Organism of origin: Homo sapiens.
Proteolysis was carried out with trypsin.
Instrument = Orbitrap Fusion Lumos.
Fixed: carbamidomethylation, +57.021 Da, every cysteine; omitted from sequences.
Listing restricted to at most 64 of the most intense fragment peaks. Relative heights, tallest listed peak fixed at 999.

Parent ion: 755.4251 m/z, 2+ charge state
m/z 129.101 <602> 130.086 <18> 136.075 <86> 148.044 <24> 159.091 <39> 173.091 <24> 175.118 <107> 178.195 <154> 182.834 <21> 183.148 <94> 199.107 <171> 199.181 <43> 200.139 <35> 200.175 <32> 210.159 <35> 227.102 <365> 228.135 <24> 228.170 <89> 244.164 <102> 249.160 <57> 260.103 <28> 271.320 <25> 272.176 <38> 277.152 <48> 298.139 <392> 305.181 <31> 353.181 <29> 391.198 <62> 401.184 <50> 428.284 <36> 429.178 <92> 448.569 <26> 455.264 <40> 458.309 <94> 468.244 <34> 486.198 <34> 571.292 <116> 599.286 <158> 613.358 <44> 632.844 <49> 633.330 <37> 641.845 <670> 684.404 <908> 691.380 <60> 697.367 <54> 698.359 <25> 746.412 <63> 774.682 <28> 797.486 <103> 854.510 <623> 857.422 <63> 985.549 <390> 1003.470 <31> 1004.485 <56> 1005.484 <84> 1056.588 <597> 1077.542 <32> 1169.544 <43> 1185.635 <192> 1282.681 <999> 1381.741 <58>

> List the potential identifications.
KVPEAMGLPEAVLR
Confidence: high
Alternative assignments: nothing close

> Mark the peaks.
{"y(1)": 175.118, "y(4)": 458.309, "y(6)": 684.404, "y(7)": 797.486, "y(8)": 854.510, "y(9)": 985.549, "y(10)": 1056.588, "y(11)": 1185.635, "y(12)": 1282.681, "y(12)^2+": 641.845, "y(13)": 1381.741, "y(13)^2+": 691.380, "b(2)": 228.170, "y(12)-18^2+": 632.844, "y(12)-17^2+": 633.330, "b(2)-18": 210.159, "a(2)": 200.175, "internal PE-28": 199.107, "internal PE": 227.102, "internal PEA": 298.139, "internal PEAM": 429.178, "internal PEAMG": 486.198, "internal PEAMGL": 599.286}

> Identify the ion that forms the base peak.
The ion at m/z 1282.681 is y(12), corresponding to the last 12 residues (PEAMGLPEAVLR), charge 1+.

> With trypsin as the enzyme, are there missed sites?
1, after K1.

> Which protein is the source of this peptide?
Inositol 1,4,5-trisphosphate receptor-interacting protein (ITPRIP, Q8IWB1), residues 483 to 496.